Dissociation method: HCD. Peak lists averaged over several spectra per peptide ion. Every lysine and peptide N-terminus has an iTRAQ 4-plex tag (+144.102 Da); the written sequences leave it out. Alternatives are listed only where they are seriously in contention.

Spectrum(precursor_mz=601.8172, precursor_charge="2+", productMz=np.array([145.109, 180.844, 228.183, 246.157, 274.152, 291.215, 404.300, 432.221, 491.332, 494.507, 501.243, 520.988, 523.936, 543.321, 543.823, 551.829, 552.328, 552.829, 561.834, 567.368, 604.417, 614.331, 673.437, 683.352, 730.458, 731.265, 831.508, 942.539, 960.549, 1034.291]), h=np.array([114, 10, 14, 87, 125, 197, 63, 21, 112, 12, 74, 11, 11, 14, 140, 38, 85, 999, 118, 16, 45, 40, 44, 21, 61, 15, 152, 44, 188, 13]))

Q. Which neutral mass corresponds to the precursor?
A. The neutral mass is 1201.620 Da, from (m/z − 1.00728) × 2.

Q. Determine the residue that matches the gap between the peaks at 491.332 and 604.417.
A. For a gap of 113.085, the match is leucine or isoleucine (L/I), with residue mass 113.084.

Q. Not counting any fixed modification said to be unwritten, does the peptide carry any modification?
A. Yes, it bears phosphorylation on S4.

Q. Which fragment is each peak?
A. y1 (291.22) | y2 (404.30) | y3 (491.33) | y4 (604.42) | b1 (274.15) | b3 (432.22) | y5-98 (673.44) | y6-98 (730.46) | y7-98 (831.51) | b4-98 (501.24) | b5-98 (614.33) | a1 (246.16) | prec-98^2 (552.83) | whole tag (145.11)

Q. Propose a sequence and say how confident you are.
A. ETGS(ph)LSLK 0.99

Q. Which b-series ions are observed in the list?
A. b1 and b3.

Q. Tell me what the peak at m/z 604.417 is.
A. m/z 604.417 represents y4, namely the last 4 residues (LSLK), charge 1+.

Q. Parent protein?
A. Serine/threonine-protein kinase 10 (Stk10, O55098), residues 510 to 517.

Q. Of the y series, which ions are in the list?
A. y1, y2, y3 and y4.